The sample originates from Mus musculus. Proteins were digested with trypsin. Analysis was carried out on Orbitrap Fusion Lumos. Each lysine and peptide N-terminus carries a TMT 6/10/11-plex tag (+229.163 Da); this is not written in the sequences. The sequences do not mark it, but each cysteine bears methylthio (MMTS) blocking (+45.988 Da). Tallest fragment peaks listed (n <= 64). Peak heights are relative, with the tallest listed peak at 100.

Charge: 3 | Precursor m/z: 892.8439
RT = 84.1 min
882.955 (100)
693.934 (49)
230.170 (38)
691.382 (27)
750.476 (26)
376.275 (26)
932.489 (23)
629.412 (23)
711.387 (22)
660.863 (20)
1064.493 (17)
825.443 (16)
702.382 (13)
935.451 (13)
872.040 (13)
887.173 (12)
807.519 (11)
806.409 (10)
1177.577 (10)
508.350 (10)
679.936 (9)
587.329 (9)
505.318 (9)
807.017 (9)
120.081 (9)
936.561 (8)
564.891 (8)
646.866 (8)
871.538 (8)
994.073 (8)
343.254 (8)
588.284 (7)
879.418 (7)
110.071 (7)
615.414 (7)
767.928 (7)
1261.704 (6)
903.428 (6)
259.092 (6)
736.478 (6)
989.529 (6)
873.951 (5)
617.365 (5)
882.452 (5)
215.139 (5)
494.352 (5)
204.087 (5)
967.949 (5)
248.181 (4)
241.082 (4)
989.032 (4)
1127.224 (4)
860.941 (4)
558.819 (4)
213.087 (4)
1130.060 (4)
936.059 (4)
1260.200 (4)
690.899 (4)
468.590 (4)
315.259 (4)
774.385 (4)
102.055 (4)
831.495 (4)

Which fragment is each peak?
376.275 is y1+; 505.318 is y2+; 691.382 is y4+; 806.409 is y5+; 935.451 is y6+; 1064.493 is y7+; 1177.577 is y8+; 343.254 is b1+; 508.350 is b5++; 564.891 is b6++; 629.412 is b7++; 693.934 is b8++; 750.476 is b9++; 807.017 is b10++; 871.538 is b11++; 936.059 is b12++; 315.259 is a1+; 887.173 is parent-NH3+++; 102.055 is immonium E; 230.170 is cleaved tag; 807.519 is b10++ M+1; 872.040 is b11++ M+1; 936.561 is b12++ M+1

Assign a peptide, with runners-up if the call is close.
IIKTTLEELLEEDGEEK (near certain, 99%)

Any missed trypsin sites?
Number missed: 1, directly after K3.

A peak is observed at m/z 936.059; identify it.
The m/z 936.059 peak is b12++, meaning the first 12 residues (IIKTTLEELLEE), charge 2+.

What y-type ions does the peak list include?
y1, y2, y4, y5, y6, y7 and y8.

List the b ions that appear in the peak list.
b1, b5, b6, b7, b8, b9, b10, b11 and b12.